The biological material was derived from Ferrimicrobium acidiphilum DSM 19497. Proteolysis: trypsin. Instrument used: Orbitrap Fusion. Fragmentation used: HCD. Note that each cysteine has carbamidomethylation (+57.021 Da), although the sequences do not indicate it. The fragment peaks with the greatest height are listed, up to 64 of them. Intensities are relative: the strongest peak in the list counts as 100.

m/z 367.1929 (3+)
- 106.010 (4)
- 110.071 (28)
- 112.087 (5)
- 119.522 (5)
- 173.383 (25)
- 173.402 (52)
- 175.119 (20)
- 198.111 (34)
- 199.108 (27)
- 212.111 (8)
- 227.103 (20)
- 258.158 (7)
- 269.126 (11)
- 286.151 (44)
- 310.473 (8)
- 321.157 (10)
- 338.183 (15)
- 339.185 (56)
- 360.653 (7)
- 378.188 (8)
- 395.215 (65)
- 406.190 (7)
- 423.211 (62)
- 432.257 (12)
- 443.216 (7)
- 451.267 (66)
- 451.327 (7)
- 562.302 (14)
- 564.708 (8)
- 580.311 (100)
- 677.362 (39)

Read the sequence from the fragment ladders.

With a charge of 3+, the precursor at m/z 367.1929 amounts to 1098.557 Da as a neutral molecule.

y series read C-terminus first; origin at water plus a proton (19.018):
y1 175.119: +156.101 = R
y2 338.183: +163.064 = Y
y3 451.267: +113.084 = L/I
y4 580.311: +129.044 = E
y5 677.362: +97.051 = P
Step from the last y ion to MH+: 422.20 = a stretch that the mass alone does not identify

b series, read from the N-terminus, starting from a proton (1.007):
b2 286.151: +285.144 = a gap (could be E + R, or V + W, in either order)
b3 423.211: +137.060 = H

Sequence with mass gaps: [285.144 Da]HPELYR. L = Leu or Ile.

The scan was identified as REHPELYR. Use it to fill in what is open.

RE weighs 285.144, for the gap of 285.144.
Whole peptide: calculated 1098.557 Da, measured 1098.557.

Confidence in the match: confident, 99%
Ion assignments: [(175.119, "y1+"), (338.183, "y2+"), (451.267, "y3+"), (580.311, "y4+"), (677.362, "y5+"), (339.185, "y5++"), (286.151, "b2+"), (423.211, "b3+"), (212.111, "b3++"), (321.157, "y2-NH3+"), (562.302, "y4-H2O+"), (269.126, "b2-NH3+"), (258.158, "a2+"), (395.215, "a3+"), (199.108, "PE-CO internal"), (227.103, "PE internal"), (110.071, "imm H"), (112.087, "imm R-NH3")]